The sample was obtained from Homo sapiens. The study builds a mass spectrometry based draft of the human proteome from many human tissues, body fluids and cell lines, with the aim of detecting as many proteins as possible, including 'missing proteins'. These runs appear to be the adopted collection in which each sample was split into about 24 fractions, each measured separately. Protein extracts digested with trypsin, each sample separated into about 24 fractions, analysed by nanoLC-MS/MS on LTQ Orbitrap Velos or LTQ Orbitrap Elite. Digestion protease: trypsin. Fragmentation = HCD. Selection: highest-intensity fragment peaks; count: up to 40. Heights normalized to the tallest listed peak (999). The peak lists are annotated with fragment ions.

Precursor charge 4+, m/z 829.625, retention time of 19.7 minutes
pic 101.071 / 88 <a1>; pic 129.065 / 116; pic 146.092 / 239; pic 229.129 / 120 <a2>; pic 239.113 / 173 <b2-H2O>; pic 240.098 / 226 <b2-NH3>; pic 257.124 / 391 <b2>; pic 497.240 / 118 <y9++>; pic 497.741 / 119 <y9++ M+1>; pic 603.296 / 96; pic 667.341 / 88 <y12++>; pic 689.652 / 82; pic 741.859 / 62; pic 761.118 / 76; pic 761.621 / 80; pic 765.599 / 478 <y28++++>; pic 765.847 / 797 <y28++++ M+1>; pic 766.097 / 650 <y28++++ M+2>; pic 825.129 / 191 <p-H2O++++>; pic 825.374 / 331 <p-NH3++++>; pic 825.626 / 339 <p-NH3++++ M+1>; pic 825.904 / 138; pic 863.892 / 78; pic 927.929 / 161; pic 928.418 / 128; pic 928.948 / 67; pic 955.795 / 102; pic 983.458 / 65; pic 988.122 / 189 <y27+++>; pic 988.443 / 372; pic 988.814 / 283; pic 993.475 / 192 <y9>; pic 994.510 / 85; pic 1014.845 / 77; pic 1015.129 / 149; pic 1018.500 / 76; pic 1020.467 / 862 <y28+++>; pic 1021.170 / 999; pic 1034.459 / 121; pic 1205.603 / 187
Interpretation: QQPPN[+0.9840]SFSQQHSETQGAEKPDPESSHSPPR
How sure: outside chance, 20%
Alternatives: QQPPNSFSQQ[+0.9840]HSETQGAEKPDPESSHSPPR [outside chance, 10%]; QQPPNSFSQ[+0.9840]QHSETQGAEKPDPESSHSPPR [outside chance, 10%]; QQPPNSFSQQHSETQ[+0.9840]GAEKPDPESSHSPPR [outside chance, 10%]
The peaks do not settle the modification site.
Measured neutral mass: 3314.471 Da